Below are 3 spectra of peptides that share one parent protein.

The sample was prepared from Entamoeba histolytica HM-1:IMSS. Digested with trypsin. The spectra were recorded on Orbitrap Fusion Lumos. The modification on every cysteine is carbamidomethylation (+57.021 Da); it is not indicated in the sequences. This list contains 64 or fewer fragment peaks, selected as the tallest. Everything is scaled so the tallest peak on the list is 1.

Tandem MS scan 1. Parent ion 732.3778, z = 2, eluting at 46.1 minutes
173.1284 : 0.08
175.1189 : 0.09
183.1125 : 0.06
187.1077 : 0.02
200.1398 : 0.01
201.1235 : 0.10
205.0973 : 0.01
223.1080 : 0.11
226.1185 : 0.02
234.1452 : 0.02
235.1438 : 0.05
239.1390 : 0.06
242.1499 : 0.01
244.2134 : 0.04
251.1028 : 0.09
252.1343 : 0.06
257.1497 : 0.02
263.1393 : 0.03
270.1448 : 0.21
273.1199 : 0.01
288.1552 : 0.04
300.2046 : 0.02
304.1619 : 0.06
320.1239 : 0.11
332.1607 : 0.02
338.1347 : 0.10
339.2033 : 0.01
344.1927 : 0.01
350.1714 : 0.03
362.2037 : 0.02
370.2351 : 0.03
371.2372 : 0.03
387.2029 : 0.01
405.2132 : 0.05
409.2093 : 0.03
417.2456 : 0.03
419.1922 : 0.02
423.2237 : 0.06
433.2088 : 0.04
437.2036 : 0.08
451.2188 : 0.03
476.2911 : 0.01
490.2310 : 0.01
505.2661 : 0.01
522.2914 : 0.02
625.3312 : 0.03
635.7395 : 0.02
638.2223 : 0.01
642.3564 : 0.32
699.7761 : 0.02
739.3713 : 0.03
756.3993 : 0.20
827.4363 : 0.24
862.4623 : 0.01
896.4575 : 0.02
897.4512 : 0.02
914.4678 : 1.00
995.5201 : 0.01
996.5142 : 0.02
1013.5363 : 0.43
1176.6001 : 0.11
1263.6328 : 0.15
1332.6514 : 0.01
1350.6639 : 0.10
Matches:
1) ISSYVSANPQIER 0.99
Peaks accounted for:
914.4678	y8
1013.5363	y9
642.3564	y5
827.4363	y7
270.1448	b3-18
756.3993	y6
1263.6328	y11
223.1080	int SY-28
320.1239	int SSY-18
1176.6001	y10
201.1235	b2
1350.6639	y12
338.1347	int SSY
251.1028	int SY
175.1189	y1
437.2036	int SSYV
173.1284	a2
423.2237	a4
183.1125	b2-18
304.1619	y2
405.2132	y7-18^2
235.1438	int YV-28
433.2088	b4-18
288.1552	b3
625.3312	y5-17
350.1714	int SYV
417.2456	y3
263.1393	int YV
451.2188	b4
739.3713	y6-17
332.1607	int SYV-18
896.4575	y8-18
226.1185	int PQ
187.1077	int VS
996.5142	y9-17
242.1499	int QI
995.5201	y9-18
1332.6514	y12-18
273.1199	int SAN
339.2033	int PQI

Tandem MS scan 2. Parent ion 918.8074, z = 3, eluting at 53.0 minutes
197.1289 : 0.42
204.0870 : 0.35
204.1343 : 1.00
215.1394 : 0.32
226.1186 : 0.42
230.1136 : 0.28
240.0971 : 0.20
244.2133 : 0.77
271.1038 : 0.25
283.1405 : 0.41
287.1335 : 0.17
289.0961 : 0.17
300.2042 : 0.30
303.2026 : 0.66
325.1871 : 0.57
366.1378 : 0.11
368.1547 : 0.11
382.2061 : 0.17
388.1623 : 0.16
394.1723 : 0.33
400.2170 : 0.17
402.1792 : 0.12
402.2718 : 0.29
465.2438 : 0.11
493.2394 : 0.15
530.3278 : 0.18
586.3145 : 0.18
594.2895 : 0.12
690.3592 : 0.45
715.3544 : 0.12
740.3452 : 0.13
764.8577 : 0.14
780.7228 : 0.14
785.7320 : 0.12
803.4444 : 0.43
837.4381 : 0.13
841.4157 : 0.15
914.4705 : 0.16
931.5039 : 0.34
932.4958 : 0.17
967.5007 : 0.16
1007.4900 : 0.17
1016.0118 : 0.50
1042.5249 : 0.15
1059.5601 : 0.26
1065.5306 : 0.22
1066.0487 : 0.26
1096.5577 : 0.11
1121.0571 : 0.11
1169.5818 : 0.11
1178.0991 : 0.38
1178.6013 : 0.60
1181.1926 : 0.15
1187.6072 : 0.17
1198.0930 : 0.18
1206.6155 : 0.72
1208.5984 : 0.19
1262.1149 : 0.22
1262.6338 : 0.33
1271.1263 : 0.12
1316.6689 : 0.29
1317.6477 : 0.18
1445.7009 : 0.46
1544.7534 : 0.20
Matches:
1) LTQGPQVTEQKVEEQQQLCQVVGK 0.99
Peaks accounted for:
204.1343	y2
1206.6155	y21^2
303.2026	y3
1178.6013	y20^2 M+1
325.1871	b3-18
1016.0118	y17^2
1445.7009	y12
690.3592	y6
803.4444	y7
226.1186	int PQ
197.1289	b2-18
283.1405	int QGP
1178.0991	y20^2
931.5039	y8
215.1394	b2
1316.6689	y11
402.2718	y4
230.1136	int TQ
1059.5601	y9
1065.5306	y18^2
1262.1149	y22-17^2
1544.7534	y13
530.3278	y5
1198.0930	y21-17^2
287.1335	int TQG
1007.4900	y17-17^2
1187.6072	y10
400.2170	b4
289.0961	int CQ
382.2061	b4-18
388.1623	int CQV
914.4705	y8-17
1042.5249	y9-17
402.1792	int QLC
1169.5818	y20-17^2
1121.0571	y19-17^2

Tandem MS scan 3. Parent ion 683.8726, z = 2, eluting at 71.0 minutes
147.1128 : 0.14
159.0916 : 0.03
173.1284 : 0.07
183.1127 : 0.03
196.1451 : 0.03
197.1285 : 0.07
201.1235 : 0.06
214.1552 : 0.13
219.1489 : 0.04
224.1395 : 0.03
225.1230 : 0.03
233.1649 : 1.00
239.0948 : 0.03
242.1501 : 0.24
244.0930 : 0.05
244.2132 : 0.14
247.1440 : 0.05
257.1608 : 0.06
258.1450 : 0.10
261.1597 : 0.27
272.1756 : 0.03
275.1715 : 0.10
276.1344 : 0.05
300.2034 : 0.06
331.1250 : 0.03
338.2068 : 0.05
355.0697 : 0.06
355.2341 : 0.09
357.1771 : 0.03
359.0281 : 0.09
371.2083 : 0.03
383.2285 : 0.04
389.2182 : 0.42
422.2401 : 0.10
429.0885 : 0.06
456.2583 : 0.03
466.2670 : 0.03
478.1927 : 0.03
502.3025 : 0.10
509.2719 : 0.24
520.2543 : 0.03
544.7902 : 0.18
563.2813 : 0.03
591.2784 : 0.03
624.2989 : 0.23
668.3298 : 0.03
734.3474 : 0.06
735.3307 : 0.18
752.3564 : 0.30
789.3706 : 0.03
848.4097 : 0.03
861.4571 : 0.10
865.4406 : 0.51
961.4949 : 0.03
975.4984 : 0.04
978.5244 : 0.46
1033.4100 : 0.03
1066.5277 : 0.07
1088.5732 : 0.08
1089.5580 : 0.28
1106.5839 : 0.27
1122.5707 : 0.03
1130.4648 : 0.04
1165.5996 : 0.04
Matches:
1) FIQLLQDSFQK 0.99
Peaks accounted for:
233.1649	a2
865.4406	y7
978.5244	y8
389.2182	b3
752.3564	y6
1089.5580	y9-17
1106.5839	y9
261.1597	b2
242.1501	int IQ
509.2719	y4
624.2989	y5
544.7902	y9-18^2
735.3307	y6-17
147.1128	y1
214.1552	int IQ-28
258.1450	y2-17
275.1715	y2
422.2401	y3
502.3025	b4
355.2341	int IQL
1088.5732	y9-18
734.3474	y6-18
257.1608	y2-18
244.0930	int QD
276.1344	int FQ
848.4097	y7-17
331.1250	int QDS
961.4949	y8-17
357.1771	int LQD
478.1927	int QDSF
371.2083	b3-18

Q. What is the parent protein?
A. Vacuolar protein sorting 35, putative (EHI_041950, C4M4G0).

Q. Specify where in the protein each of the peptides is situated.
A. LTQGPQVTEQKVEEQQQLCQVVGK (194-217), ISSYVSANPQIER (301-313), FIQLLQDSFQK (624-634).

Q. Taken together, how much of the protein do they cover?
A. They cover 6% of the protein, 48 of its 746 residues.